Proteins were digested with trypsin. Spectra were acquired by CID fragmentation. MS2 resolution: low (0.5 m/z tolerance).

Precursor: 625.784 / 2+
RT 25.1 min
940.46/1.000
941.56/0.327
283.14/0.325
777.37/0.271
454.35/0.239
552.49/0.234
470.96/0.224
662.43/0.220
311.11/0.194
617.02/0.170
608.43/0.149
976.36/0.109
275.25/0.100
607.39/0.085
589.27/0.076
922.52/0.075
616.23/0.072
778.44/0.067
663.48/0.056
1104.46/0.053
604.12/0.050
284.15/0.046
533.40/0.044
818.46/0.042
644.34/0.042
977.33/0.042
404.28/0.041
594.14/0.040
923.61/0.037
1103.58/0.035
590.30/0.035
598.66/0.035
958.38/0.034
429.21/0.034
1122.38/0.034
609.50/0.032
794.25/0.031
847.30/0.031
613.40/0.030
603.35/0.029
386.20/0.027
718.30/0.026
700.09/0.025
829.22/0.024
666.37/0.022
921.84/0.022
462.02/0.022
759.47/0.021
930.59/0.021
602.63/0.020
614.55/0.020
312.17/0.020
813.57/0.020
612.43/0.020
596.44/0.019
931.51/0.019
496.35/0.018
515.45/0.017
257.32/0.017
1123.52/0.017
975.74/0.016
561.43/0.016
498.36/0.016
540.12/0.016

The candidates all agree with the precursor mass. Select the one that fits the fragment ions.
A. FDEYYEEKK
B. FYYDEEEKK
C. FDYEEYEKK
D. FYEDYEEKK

Candidate B, FYYDEEEKK. b and y ions matched in the spectrum: 9 for A, 15 for B, 8 for C and 12 for D.

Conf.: high
Annotation: 275.25 y2, 404.28 y3, 533.40 y4, 662.43 y5, 777.37 y6, 940.46 y7, 470.96 y7^2, 1103.58 y8, 552.49 y8^2, 311.11 b2, 589.27 b4, 718.30 b5, 847.30 b6, 976.36 b7, 1104.46 b8, 386.20 y3-H2O, 644.34 y5-H2O, 759.47 y6-H2O, 922.52 y7-H2O, 958.38 b7-H2O, 283.14 a2, 617.02 precursor-H2O^2, 590.30 b4+i, 663.48 y5+i, 778.44 y6+i, 923.61 y7-H2O+i, 941.56 y7+i, 977.33 b7+i